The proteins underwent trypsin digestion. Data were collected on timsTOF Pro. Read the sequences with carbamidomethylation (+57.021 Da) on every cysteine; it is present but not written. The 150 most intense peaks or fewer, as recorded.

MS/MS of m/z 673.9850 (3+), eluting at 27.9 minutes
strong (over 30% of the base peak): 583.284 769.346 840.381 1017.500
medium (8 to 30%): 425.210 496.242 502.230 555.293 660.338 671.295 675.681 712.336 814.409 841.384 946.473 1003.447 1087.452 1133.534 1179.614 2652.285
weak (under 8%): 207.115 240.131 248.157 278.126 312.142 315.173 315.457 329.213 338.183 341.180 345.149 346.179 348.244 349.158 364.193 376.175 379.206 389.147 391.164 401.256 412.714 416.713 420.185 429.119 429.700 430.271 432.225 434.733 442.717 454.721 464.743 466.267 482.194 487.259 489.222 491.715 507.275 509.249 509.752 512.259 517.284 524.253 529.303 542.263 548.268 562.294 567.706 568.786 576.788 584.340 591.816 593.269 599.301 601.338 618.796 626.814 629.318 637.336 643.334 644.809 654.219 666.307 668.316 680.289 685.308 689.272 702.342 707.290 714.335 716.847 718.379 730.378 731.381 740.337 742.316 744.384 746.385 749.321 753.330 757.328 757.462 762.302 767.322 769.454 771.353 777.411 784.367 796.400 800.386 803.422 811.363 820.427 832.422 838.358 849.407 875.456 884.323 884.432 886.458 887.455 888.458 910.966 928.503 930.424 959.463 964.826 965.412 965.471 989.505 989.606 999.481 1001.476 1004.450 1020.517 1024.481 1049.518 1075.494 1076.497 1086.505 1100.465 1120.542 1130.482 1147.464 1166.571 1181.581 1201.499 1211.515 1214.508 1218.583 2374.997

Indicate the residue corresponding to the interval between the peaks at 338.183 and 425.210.
The gap equals 87.027 and corresponds to serine (S), which has a residue mass of 87.032.

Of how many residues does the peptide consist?
Residues: 19.

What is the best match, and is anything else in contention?
1. SKLAEMATNAYAGESASYR (confidence 99%)

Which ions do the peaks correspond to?
ion	m/z
y2	338.183
y3	425.210
y4	496.242
y5	583.284
y6	712.336
y7	769.346
y8	840.381
y9	1003.447
y9^2	502.230
b3	329.213
b5	529.303
b6	660.338
b8	832.422
b8^2	416.713
b9	946.473
b10	1017.500
b10^2	509.249
y7-H2O^2	376.175
b7-NH3	714.335
b8-H2O	814.409
b10-H2O	999.481
a10	989.505
precursor-NH3^3	668.316
int(NAYA)	420.185
y8+i	841.384
y9+i	1004.450

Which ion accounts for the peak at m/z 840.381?
The ion y8 accounts for m/z 840.381: the last 8 residues (AGESASYR), charge 1+.